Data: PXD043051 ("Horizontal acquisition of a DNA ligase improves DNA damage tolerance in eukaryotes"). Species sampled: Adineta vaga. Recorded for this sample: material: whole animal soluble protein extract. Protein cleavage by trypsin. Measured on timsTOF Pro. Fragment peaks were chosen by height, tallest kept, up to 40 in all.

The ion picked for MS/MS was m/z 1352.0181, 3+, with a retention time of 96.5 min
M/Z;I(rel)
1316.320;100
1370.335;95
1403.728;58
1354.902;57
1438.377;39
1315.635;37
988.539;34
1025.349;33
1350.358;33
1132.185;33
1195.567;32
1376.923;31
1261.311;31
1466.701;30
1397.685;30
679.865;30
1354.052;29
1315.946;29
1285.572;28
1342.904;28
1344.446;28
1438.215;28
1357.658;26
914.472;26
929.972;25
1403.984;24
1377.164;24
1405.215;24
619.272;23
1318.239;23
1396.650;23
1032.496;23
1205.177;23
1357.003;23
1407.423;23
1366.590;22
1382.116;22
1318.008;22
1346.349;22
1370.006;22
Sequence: YEPDLVC[+57.0215]TAISPHMPAGQLPQFFVLQTVGSLAEANPR, 0.55
Measured neutral mass: 4053.032 Da
Ion assignments: 914.472 [y9], 1032.496 [b19-NH3^2], 1346.349 [precursor-NH3^3], 1397.685 [b25-H2O^2], 1438.215 [y27-NH3^2]